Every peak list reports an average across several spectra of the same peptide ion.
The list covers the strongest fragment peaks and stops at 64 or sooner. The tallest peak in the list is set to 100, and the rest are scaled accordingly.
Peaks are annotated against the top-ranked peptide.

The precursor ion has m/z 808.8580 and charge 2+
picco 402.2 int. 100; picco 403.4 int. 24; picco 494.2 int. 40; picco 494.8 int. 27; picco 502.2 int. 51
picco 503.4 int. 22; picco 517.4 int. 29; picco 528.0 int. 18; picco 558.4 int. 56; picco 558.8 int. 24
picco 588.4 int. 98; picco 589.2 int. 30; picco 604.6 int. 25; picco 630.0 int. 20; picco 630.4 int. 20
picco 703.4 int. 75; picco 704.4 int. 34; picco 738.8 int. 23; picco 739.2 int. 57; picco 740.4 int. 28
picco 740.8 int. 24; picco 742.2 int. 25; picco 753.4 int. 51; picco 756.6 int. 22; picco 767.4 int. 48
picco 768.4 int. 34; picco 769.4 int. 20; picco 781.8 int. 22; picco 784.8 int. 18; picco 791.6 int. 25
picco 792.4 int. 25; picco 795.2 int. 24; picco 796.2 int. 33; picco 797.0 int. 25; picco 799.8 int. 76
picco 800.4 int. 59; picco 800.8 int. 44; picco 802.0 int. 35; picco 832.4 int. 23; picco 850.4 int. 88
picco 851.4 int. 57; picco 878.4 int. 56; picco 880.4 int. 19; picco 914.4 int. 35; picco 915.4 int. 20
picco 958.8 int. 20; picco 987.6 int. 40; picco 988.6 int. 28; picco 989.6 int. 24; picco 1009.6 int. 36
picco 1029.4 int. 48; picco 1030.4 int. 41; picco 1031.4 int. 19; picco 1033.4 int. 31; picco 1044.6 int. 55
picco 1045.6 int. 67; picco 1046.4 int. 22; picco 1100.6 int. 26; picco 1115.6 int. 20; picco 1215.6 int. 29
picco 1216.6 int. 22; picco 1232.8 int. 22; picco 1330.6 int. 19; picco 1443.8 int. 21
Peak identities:
mz,ion
402.2,y3
517.4,y4
588.4,y5
703.4,y6
850.4,y7
987.6,y8
494.2,y8^2
1044.6,y9
1115.6,y10
558.4,y10^2
753.4,y13^2
502.2,b4
630.4,b6
767.4,b7
914.4,b8
1029.4,b9
1100.6,b10
1215.6,b11
832.4,y7-H2O
799.8,precursor-H2O^2
403.4,y3 13C
503.4,b4 13C
704.4,y6 13C
851.4,y7 13C
915.4,b8 13C
988.6,y8 13C
1216.6,b11 13C
Peptide call: Q(-17.03)FQDAGHFDADNIR (confidence 0.99)
Modifications: cyclisation to pyroglutamate on Q1; Formula: C70H97N21O24; Calculated monoisotopic mass: 1615.7015 Da; Explained intensity: 53%; Cleavages seen: 9 of 13

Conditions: The sample under study is from Danio rerio. Fragment ions were generated by CID. Expect fragment mass errors of up to 0.5 m/z.